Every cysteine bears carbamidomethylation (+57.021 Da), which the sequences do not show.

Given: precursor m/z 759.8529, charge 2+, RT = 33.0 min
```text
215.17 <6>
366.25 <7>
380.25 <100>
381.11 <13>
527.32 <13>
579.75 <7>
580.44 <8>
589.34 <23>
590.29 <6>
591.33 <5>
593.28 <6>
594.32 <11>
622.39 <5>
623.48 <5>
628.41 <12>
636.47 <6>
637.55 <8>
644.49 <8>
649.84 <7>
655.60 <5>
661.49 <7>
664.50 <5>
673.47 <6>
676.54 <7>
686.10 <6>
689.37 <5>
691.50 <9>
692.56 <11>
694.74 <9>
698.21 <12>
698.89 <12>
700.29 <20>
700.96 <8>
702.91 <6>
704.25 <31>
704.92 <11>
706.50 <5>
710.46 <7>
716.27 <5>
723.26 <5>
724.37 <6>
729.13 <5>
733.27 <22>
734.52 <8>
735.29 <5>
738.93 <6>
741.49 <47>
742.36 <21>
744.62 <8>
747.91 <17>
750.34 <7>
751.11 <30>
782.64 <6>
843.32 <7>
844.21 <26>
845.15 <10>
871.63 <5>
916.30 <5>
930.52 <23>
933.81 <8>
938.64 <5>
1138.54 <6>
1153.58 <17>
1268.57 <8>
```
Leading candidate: HLDPENHSPPFQT, probability 0.99
PTMs: none; Molecular formula: C67H95N19O22; Theoretical neutral mass: 1517.6899 Da; Cleavages seen: 6 of 12; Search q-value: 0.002; Source protein: Low-density lipoprotein receptor-related protein 2 (LRP2, P98164); Protein's organism: Homo sapiens; Cleavage: one end was not made by the enzyme; Stretches of unproven order: H1-L2, P4-N6, P9-Q12
Fragment matches: {"b3": 366.25, "y5": 589.34, "y5 M+1": 590.29, "y6": 676.54, "b6-NH3": 689.37, "y12++ or b12-H2O++": 691.50, "b12++": 700.29, "b6": 706.50, "prec-H2O++": 751.11, "b7": 843.32, "b8": 930.52, "y10": 1153.58, "y11": 1268.57}

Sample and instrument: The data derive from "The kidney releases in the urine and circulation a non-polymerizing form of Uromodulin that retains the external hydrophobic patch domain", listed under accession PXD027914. Source organism: Homo sapiens. Digested with chymotrypsin. Dissociation method: CID. The fragment scans are low resolution (about ±0.5 m/z).